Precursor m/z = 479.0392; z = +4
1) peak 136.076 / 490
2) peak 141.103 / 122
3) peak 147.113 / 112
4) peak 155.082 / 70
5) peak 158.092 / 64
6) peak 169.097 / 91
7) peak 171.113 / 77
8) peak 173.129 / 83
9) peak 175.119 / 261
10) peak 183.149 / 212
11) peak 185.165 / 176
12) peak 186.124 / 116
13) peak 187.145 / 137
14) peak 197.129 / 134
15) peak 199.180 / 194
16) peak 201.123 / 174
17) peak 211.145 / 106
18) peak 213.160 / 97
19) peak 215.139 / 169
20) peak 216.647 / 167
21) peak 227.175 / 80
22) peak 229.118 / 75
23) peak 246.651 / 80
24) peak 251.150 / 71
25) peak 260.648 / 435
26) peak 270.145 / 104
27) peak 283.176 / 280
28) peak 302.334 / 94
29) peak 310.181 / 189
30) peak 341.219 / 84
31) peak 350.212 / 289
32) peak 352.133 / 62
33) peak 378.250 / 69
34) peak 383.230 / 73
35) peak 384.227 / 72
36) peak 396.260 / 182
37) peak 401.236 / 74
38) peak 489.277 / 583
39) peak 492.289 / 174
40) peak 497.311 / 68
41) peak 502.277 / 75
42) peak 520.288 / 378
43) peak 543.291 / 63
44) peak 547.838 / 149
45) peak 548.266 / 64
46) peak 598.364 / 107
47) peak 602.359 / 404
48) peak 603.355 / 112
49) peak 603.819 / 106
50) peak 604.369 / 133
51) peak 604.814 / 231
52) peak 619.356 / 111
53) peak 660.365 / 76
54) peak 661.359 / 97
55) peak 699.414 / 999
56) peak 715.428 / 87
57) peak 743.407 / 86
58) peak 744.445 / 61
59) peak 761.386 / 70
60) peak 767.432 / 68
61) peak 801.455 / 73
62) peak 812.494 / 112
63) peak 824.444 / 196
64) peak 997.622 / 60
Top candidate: PATLHVVTPGKLPLGSVAR - 0.99
Mods: none; Elemental formula: C87H149N25O23; Monoisotopic mass: 1912.1258 Da; Matched intensity: 66%; Source protein: tyrosine--tRNA ligase (QR46_2982, A0A132NSL1); Location: 13-31; Taxon: Giardia duodenalis; Measured neutral mass: 1912.128 Da; Order taken from the database: P1-A2, G10-K11, G15-A18
Fragment assignments: 141.103 a2, 155.082 PG internal, 158.092 y1-NH3, 169.097 b2, 171.113 LG internal, 173.129 VT-CO internal, 175.119 y1, 183.149 LP-CO internal, 186.124 GK internal, 187.145 TL-CO internal, 197.129 TL-H2O internal, 201.123 VT internal, 211.145 LP internal, 215.139 TL internal, 251.150 LH internal, 260.648 b5^2+, 270.145 b3, 283.176 PGK internal, 310.181 b6^2+, 350.212 y7^2+, 383.230 b4, 384.227 TPGK internal, 396.260 PGKL internal, 401.236 b8-H2O^2+, 489.277 y5, 502.277 b5-H2O, 520.288 b5, 547.838 y11^2+, 598.364 y12^2+, 602.359 y6, 619.356 b6, 699.414 y7, 801.455 b8-H2O, 812.494 y8, 997.622 y10

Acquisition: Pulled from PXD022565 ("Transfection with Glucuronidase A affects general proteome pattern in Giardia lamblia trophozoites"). Organism(s): Giardia duodenalis assemblage B. Digestion enzyme: trypsin. Acquisition details: instrument Q Exactive HF, fragmentation HCD.